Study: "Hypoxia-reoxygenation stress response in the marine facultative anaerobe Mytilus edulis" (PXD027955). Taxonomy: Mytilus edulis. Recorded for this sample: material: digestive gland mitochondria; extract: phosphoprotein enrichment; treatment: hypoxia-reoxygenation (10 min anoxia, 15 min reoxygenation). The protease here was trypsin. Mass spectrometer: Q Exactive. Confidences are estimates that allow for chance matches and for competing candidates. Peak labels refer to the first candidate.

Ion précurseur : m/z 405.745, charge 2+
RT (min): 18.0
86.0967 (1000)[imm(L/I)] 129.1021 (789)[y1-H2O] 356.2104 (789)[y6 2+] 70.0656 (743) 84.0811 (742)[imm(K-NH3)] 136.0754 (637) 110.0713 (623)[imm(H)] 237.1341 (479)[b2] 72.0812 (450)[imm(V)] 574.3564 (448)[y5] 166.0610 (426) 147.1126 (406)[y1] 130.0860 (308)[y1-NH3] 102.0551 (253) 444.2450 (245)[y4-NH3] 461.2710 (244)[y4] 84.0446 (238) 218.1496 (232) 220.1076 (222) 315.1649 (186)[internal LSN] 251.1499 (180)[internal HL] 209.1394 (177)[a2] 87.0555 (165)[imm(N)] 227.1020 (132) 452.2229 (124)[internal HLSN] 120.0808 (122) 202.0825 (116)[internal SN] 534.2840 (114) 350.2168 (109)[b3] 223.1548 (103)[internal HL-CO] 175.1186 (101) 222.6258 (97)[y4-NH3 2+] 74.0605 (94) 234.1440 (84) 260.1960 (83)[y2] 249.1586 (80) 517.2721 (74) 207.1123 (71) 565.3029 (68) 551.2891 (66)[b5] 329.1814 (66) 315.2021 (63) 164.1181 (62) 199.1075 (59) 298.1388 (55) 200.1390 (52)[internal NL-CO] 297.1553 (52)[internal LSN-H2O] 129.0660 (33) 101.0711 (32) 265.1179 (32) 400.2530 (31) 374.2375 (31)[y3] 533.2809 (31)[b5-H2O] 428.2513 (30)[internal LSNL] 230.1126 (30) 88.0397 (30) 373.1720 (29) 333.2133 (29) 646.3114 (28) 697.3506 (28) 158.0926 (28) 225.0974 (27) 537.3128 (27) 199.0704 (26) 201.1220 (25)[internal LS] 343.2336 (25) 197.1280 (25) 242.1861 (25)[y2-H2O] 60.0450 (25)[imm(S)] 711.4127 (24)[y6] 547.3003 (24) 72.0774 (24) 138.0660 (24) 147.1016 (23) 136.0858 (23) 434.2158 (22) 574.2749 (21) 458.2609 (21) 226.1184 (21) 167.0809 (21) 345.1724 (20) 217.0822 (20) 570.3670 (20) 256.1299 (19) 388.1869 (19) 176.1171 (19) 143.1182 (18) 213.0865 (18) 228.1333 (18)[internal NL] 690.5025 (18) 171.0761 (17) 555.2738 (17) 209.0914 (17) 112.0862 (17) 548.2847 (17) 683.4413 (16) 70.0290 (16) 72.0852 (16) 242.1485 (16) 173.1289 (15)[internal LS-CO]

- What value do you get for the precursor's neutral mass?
  809.475 Da, the result of (m/z minus 1.00728) times 2.

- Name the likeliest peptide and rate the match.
  * VHLSNLK, probability 99%

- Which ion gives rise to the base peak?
  m/z 86.0967 is identified as imm(L/I), representing the immonium ion of leucine or isoleucine.

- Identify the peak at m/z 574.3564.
  The ion observed at m/z 574.3564 is y5. It represents the last 5 residues (LSNLK), charge 1+.

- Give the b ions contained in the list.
  b2, b3 and b5.

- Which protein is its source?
  AFG3 (MEDL_41288, A0A8S3TA38), residues 1735 to 1741.